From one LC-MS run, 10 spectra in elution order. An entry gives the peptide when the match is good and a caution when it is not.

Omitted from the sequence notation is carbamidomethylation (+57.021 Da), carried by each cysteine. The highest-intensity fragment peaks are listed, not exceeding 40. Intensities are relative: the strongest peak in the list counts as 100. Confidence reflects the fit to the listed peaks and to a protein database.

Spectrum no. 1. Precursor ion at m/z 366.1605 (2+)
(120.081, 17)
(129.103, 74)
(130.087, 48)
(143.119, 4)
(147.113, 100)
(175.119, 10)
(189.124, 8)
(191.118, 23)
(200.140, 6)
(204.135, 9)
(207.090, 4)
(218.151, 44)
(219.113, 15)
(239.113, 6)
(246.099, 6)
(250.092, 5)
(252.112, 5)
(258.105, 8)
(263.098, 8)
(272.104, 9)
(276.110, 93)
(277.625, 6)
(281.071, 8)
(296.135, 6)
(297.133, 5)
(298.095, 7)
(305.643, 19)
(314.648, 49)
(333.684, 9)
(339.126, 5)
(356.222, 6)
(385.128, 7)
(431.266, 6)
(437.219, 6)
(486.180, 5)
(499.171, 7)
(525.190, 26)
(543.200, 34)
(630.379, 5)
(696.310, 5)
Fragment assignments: no ion series assigned
Suggested sequence: unknown
Observed mass: 730.306 Da

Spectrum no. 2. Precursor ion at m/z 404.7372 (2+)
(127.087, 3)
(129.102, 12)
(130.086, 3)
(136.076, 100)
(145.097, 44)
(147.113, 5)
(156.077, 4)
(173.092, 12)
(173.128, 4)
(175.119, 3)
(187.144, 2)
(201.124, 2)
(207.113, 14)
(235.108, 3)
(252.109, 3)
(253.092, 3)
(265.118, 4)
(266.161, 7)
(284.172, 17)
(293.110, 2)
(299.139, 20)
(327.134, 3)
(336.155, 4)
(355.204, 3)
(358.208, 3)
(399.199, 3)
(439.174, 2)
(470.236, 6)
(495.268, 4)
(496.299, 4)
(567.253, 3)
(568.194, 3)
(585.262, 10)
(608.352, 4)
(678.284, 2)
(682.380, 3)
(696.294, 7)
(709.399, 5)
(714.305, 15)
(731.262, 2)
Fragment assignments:
- y1, 147.11
- y3, 358.21
- y4, 495.27
- y5, 608.35
- y6, 709.40
- y6^2, 355.20
- b2, 201.12
- y1-18, 129.10
- y1-17, 130.09
- a2, 173.13
Suggested sequence: VTLHNPK 0.80
Observed mass: 807.460 Da

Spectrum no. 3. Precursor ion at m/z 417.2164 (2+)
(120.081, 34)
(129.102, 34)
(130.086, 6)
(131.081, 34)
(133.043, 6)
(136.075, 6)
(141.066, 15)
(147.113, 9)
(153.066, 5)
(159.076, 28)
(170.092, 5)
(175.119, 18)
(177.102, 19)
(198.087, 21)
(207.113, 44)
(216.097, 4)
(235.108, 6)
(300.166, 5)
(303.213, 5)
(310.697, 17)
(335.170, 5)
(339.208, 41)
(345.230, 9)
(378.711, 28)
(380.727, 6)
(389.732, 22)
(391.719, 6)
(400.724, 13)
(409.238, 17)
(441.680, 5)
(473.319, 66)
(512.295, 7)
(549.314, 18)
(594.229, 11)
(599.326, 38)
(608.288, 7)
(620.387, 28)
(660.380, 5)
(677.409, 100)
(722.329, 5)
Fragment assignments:
- y1, 175.12
- y4, 512.30
- y5, 599.33
- y5^2, 300.17
- b2, 235.11
- a2, 207.11
- F immonium, 120.08
Suggested sequence: SFSSHIR 0.35
Observed mass: 832.418 Da

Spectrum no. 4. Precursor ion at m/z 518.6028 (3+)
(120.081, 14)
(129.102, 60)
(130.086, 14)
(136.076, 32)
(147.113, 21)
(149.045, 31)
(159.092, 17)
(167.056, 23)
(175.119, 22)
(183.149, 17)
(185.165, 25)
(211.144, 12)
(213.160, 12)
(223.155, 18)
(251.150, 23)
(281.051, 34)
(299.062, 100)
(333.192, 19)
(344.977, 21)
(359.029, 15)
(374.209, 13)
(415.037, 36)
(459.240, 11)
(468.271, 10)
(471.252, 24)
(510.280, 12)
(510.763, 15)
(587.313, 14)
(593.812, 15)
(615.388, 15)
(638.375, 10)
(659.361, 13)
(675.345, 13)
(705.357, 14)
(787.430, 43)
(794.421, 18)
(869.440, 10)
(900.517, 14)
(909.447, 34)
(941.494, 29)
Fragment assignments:
- y1, 175.12
- y4, 468.27
- y6, 638.38
- y8, 869.44
- b2, 213.16
- a2, 185.17
Suggested sequence: VLVENEACGIVGHR isolated at M+1 0.85
Modified residues: only the fixed ones
Observed mass: 1552.787 Da (M+1 peak)

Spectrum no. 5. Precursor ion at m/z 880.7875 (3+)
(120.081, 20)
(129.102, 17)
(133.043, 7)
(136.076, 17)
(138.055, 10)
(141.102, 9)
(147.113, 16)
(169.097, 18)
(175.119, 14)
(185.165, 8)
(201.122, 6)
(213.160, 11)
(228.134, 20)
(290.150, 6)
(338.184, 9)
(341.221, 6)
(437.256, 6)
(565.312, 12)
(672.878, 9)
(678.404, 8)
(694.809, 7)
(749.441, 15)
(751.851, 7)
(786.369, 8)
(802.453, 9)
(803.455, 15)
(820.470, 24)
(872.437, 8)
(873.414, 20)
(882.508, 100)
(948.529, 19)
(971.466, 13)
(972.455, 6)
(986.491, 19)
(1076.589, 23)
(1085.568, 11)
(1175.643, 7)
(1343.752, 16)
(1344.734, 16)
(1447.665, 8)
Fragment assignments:
- y1, 175.12
- y2, 338.18
- y3, 437.26
- y4, 565.31
- y5, 678.40
- y6, 749.44
- y7, 820.47
- y8, 948.53
- y9, 1076.59
- y10, 1175.64
- y12, 1343.75
- b3, 228.13
- b4, 341.22
- b9, 971.47
- y7-17, 803.46
- C(cam) immonium, 133.04
- Y immonium, 136.08
Suggested sequence: GAVIQCVN(deam)QPAASPAVQQAAIQVYR 0.40 / GAVIQCVNQ(deam)PAASPAVQQAAIQVYR 0.30 / GAVIQ(deam)CVNQPAASPAVQQAAIQVYR 0.25
Same sequence; the site is what is uncertain.
Observed mass: 2639.341 Da

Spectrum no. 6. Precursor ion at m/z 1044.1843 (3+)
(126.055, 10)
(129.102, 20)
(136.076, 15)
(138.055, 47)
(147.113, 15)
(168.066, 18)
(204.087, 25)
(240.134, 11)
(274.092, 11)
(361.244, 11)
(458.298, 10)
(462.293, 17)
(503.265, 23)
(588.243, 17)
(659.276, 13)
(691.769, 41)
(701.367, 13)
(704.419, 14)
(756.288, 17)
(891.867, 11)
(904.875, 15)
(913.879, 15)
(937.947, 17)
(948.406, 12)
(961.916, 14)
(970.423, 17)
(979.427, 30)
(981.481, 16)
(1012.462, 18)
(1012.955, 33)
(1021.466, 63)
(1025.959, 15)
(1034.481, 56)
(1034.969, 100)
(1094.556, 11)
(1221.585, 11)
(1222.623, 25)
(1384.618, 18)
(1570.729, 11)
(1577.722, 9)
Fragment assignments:
- y1, 147.11
- y4, 503.27
- y6, 701.37
- y11, 1384.62
- y13, 1570.73
- b9, 981.48
- b10, 1094.56
- b11, 1222.62
- y1-18, 129.10
- Y immonium, 136.08
Suggested sequence: IHQQ(deam)MSVGVLQPAAVSVYEYNNPTPCVK 0.45 / IHQ(deam)QMSVGVLQPAAVSVYEYNNPTPCVK 0.35
Same sequence; the site is what is uncertain.
Observed mass: 3129.531 Da

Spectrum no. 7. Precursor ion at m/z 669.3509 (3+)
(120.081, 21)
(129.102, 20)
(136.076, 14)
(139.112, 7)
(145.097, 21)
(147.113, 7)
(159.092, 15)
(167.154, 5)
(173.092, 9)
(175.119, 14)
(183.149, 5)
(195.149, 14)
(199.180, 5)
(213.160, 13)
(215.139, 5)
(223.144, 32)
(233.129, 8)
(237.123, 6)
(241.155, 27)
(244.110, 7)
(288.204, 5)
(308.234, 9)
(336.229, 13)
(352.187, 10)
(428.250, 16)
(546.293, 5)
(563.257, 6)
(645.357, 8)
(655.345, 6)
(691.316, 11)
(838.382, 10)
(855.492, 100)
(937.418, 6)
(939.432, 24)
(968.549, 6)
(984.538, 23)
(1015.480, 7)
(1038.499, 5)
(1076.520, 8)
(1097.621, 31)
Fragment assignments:
- y1, 175.12
- y4, 563.26
- y5, 691.32
- y6, 838.38
- y7, 939.43
- y8, 1038.50
- b9, 968.55
- F immonium, 120.08
- W immonium, 159.09
Suggested sequence: VNKEGVLDLVTFQDW(ox)AR 0.40
Observed mass: 2005.031 Da

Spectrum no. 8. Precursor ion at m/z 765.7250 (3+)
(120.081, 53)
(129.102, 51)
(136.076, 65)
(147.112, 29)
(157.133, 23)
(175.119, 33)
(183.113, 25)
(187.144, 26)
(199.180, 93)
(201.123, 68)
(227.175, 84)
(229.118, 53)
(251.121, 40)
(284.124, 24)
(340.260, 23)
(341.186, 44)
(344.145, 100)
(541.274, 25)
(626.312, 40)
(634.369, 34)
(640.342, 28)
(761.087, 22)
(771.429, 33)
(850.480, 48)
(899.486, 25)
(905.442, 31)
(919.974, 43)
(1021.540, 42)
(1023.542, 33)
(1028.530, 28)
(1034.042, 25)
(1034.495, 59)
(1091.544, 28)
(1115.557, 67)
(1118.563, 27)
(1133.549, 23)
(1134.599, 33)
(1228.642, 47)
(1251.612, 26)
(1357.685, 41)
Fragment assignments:
- y1, 175.12
- y5, 634.37
- y6, 771.43
- y7, 899.49
- y8, 1028.53
- y9, 1115.56
- y10, 1228.64
- y11, 1357.69
- y16^2, 919.97
- y19^2, 1091.54
- b2, 229.12
- b3, 344.15
- a2, 201.12
- int LL-28, 199.18
- int LL, 227.18
- F immonium, 120.08
Suggested sequence: IDDLTN(-nh3)GLLELSEQHAFQLR 0.70
Observed mass: 2294.153 Da

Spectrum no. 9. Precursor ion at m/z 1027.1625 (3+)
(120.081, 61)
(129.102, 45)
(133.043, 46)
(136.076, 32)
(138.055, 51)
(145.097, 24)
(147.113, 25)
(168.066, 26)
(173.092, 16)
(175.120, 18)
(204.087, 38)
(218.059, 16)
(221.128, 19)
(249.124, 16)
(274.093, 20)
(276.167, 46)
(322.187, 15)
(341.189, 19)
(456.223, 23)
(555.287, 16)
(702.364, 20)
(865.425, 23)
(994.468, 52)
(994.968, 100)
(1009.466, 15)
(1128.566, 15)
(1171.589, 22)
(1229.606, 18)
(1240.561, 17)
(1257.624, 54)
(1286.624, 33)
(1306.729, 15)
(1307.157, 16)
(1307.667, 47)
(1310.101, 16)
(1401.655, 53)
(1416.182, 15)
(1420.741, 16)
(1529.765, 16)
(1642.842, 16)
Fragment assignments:
- y1, 175.12
- y2, 276.17
- y10, 1229.61
- y11, 1286.62
- y12, 1401.66
- y14, 1642.84
- y22^2, 1171.59
- y24^2, 1257.62
- y25^2, 1307.16
- b2, 249.12
- a2, 221.13
- F immonium, 120.08
- C(cam) immonium, 133.04
- Y immonium, 136.08
- y25^2+i, 1307.67
Suggested sequence: FTGCVGDSGSLNAAVLKN(deam)GVNMFAIYDTR isolated at M+1 0.65
Observed mass: 3078.466 Da (M+1 peak)

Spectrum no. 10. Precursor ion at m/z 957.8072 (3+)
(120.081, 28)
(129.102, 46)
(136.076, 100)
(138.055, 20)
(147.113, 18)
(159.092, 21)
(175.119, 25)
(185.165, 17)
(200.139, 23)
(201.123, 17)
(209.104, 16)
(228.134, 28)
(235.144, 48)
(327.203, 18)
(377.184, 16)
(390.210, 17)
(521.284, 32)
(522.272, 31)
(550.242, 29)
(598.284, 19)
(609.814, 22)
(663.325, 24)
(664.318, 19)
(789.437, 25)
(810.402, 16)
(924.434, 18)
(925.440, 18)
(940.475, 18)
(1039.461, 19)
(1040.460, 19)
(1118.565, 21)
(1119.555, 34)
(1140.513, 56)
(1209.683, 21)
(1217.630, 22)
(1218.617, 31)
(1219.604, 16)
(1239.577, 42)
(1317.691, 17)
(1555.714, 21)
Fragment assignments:
- y1, 175.12
- y4, 390.21
- y5, 550.24
- y6, 663.33
- y7, 810.40
- y8, 924.43
- y9, 1039.46
- y10, 1140.51
- y11, 1239.58
- b2, 209.10
- b5, 521.28
- b11, 1118.57
- b12, 1217.63
- y17-18^2, 925.44
- int PGINTD, 598.28
- F immonium, 120.08
- y9+i, 1040.46
Suggested sequence: HALQAPGINTDVVTDVVTDNFLCTGGR isolated at M+1 0.40 / HALQ(deam)APGINTDVVTDVVTDNFLCTGGR 0.35 / HALQAPGIN(deam)TDVVTDVVTDNFLCTGGR 0.10
Observed mass: 2870.400 Da (M+1 peak)

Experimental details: The sample was prepared from Dicentrarchus labrax. Experimental condition: material: blood serum. Protease for the digest: trypsin. Recorded on Orbitrap Exploris 480.